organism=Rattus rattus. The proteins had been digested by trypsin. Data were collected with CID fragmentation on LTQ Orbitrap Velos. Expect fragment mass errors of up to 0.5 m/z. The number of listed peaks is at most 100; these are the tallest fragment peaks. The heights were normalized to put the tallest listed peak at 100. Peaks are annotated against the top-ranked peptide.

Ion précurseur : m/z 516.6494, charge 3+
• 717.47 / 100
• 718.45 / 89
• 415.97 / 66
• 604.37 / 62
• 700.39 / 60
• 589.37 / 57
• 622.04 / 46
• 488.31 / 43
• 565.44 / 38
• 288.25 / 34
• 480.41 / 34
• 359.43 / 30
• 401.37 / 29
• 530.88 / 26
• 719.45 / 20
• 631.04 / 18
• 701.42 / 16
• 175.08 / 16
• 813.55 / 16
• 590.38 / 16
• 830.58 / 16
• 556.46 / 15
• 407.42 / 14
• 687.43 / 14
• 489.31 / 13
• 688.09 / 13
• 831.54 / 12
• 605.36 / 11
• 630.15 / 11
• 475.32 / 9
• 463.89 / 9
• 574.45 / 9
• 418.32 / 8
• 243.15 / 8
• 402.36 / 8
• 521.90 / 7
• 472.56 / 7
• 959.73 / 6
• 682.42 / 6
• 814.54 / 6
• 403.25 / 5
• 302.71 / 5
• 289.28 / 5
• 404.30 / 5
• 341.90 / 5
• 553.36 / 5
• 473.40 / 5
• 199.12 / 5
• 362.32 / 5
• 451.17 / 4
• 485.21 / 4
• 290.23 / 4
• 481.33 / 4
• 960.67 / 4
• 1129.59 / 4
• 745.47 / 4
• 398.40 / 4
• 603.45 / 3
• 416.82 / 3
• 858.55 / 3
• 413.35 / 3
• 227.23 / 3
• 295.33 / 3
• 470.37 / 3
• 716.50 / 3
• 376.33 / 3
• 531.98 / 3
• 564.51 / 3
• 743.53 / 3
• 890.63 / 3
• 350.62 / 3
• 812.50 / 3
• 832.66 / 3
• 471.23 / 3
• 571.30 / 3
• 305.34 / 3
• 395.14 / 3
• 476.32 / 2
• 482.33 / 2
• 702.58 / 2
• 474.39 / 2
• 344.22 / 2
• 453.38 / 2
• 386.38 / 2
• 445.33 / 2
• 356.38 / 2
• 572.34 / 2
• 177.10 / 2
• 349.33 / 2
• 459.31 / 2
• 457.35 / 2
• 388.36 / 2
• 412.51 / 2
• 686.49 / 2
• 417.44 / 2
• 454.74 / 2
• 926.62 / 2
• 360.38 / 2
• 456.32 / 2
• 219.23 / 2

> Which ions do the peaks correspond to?
- y1+ +R, 175.08
- y2+ +L, 288.25
- y3+ +L, 401.37
- y4+ +S, 488.31
- y5+ +T, 589.37
- y5++, 295.33
- b1+ +(itraq8)-G, 362.32
- b2+ +L, 475.32
- b3+ +E, 604.37
- b4+ +L, 717.47
- b5+ +L, 830.58
- b5++, 415.97
- b6+ +E, 959.73
- b6++, 480.41
- b7++ +T, 530.88
- b8++ +S, 574.45
- b9++ +L, 631.04
- b10++ +L, 687.43
- y4-H2O+, 470.37
- y7-H2O+, 813.55
- y8-H2O++, 463.89
- b5-H2O+, 812.50
- b8-H2O++, 565.44
- b9-H2O++, 622.04
- b4++ or y6++, 359.43
- y3+ isotope, 402.36
- b2+ isotope, 476.32
- y4+ isotope, 489.31
- y5+ isotope, 590.38
- b3+ isotope, 605.36
- y7-H2O+ isotope, 814.54
- b6+ isotope, 960.67

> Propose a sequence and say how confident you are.
(itraq8)-GLELLETSLLR, probability 99%

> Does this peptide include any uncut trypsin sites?
Count: 0.

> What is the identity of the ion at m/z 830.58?
For m/z 830.58, the assignment is b5+: the first 5 residues (GLELL), charge 1+.

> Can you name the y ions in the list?
y1, y2, y3, y4 and y5.